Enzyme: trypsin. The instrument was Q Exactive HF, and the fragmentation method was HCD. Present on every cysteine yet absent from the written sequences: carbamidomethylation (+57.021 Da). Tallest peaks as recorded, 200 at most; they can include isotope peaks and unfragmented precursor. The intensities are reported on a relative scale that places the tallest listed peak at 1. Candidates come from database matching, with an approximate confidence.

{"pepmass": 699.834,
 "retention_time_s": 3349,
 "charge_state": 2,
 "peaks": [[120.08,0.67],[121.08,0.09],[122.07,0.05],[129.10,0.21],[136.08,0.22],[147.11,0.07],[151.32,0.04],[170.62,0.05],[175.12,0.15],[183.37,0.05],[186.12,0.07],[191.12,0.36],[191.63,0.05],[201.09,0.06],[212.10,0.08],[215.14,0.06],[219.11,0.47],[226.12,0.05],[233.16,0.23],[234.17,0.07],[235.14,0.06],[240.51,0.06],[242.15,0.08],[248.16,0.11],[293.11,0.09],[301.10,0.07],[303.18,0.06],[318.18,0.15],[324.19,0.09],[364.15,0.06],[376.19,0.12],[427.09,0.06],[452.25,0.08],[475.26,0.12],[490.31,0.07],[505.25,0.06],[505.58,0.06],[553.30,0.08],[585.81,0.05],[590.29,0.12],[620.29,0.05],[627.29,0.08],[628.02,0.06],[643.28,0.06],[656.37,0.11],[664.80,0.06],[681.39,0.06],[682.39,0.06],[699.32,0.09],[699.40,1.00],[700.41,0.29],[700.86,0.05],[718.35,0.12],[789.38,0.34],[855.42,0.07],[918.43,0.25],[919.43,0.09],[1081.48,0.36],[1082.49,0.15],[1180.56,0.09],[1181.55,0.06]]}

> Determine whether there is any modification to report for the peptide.
No modifications to list.

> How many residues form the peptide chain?
It contains 13 residues.

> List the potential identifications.
  AFVYEAQDVGSGR [confident, 99%]

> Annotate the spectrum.
m/z 120.08: Imm-F
m/z 121.08: Imm-F M+1
m/z 136.08: Imm-Y
m/z 175.12: y1
m/z 191.12: a2
m/z 201.09: int. EA
m/z 219.11: b2
m/z 293.11: int. YE
m/z 318.18: b3
m/z 364.15: int. YEA
m/z 376.19: y4
m/z 475.26: y5
m/z 590.29: y6
m/z 718.35: y7
m/z 789.38: y8
m/z 918.43: y9
m/z 919.43: y9 M+1
m/z 1081.48: y10
m/z 1082.49: y10 M+1
m/z 1180.56: y11

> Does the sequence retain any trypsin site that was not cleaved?
There are none.

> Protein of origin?
Cyclin-G-associated kinase (GAK, O14976), residues 52 to 64.

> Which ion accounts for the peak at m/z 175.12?
The peak at m/z 175.12 is y1: the last residue (R), charge 1+.

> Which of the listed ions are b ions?
b2 and b3.